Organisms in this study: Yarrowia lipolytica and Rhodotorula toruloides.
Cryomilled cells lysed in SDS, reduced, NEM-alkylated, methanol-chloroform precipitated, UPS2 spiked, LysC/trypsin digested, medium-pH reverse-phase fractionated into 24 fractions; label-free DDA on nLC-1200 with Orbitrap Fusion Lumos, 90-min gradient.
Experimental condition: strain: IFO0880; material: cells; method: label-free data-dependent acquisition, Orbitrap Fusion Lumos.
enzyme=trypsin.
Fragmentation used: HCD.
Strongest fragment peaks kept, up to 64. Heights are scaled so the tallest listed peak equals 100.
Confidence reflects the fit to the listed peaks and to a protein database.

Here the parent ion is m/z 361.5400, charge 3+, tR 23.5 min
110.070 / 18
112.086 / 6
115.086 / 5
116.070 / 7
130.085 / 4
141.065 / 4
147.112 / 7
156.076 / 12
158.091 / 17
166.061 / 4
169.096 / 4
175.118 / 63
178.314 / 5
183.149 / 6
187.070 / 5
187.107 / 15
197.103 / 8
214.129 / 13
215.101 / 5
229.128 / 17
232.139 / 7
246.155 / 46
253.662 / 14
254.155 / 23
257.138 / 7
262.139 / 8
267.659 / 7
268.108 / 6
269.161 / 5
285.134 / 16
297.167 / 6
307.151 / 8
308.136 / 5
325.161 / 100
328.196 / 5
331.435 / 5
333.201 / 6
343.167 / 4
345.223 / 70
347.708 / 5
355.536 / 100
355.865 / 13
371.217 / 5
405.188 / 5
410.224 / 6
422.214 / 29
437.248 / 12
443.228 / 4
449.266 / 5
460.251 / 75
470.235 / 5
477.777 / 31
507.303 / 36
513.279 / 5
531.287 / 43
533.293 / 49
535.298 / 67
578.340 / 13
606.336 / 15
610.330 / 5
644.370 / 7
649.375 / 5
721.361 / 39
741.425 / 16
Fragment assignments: 112.09 Imm-R-NH3; 158.09 a2; 175.12 y1; 187.07 internal-AD; 187.11 internal-DV-CO; 214.13 internal-GR; 215.10 internal-DV; 229.13 y2-NH3; 246.16 y2; 267.66 b5-H2O²⁺; 325.16 b3-NH3; 328.20 y3-NH3; 345.22 y3; 355.54 parent-H2O³⁺; 355.87 parent-NH3³⁺; 371.22 y7²⁺; 410.22 b8-H2O²⁺; 422.21 b4-NH3; 443.23 y4-NH3; 449.27 y8²⁺; 460.25 y4; 477.78 y9²⁺; 513.28 y5-H2O; 531.29 y5; 535.30 b5-NH3; 606.34 b6-NH3; 644.37 y6; 721.36 b7-NH3; 741.43 y7
Sequence: QGRPLADVAR
Posterior probability: 99%
Next best: none close
Elemental formula: C45H79N17O14 | Calculated mass: 1081.5992 Da | Cleavages seen: 9 of 9 | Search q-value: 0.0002 | Residues the ladder does not order: none